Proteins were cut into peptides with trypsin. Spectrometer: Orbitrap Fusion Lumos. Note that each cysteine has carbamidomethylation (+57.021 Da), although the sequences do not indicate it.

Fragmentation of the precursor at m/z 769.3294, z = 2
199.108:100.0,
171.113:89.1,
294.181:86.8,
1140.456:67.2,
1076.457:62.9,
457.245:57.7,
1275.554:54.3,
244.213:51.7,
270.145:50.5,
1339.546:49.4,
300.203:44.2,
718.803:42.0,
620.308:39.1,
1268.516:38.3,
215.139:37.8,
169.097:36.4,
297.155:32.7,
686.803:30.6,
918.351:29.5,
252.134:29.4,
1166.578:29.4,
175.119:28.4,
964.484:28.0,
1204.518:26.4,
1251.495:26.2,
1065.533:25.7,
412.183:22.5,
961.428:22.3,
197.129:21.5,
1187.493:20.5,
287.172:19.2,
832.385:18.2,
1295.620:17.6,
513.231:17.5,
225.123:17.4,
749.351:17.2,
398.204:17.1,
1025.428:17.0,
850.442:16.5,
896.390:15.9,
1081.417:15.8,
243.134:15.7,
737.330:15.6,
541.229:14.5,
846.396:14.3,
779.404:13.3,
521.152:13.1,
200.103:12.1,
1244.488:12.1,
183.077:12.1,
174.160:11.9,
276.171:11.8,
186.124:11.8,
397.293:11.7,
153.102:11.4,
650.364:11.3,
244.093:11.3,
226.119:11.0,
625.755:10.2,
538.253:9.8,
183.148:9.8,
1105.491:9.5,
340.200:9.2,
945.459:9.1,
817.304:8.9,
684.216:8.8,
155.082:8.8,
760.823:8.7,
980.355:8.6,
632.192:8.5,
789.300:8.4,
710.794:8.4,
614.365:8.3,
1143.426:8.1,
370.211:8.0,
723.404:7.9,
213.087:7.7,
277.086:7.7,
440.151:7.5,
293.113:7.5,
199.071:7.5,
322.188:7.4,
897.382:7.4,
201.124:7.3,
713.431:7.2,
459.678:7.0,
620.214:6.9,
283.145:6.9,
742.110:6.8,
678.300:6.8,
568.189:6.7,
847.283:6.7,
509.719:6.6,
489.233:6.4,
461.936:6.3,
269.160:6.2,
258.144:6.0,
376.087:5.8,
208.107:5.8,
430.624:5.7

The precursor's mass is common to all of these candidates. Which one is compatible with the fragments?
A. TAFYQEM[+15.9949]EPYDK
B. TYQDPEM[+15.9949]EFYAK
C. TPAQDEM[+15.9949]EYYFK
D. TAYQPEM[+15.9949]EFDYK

Final answer: C, TPAQDEM[+15.9949]EYYFK. Matched b and y ions per candidate: 1 for A, 1 for B, 17 for C and 1 for D.

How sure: 99%
Ions assigned: internal-PA at 169.097, a2 at 171.113, b2 at 199.108, internal-AQ at 200.103, internal-QD at 244.093, b3-18 at 252.134, b3 at 270.145, y2-18 at 276.171, internal-EM[+15.9949] at 277.086, internal-EY at 293.113, y2 at 294.181, internal-PAQ at 297.155, a4 at 370.211, b4 at 398.204, internal-PAQD at 412.183, internal-M[+15.9949]EY at 440.151, y3 at 457.245, b5 at 513.231, internal-DEM[+15.9949]E at 521.152, internal-PAQDE at 541.229, y4 at 620.308, y9-18^2 at 625.755, y11-64^2 at 686.803, y11^2 at 718.803, p-64^2 at 737.330, y5 at 749.351, p-17^2 at 760.823, y6-64 at 832.385, y6 at 896.390, b8 at 918.351, y7-64 at 961.428, y7 at 1025.428, y8-64 at 1076.457, b9 at 1081.417, y8 at 1140.456, y9-64 at 1204.518, b10 at 1244.488, y9-17 at 1251.495, y9 at 1268.516, y10-64 at 1275.554, y10 at 1339.546
Looks chimeric with: EIETTNAETQVFR/2 at m/z 769.38, with y1 at 175.119, b2 at 243.134, y2 at 322.188, y5 at 650.364, y6 at 779.404, y7 at 850.442, y8 at 964.484, y9 at 1065.533, y10 at 1166.578, y11 at 1295.620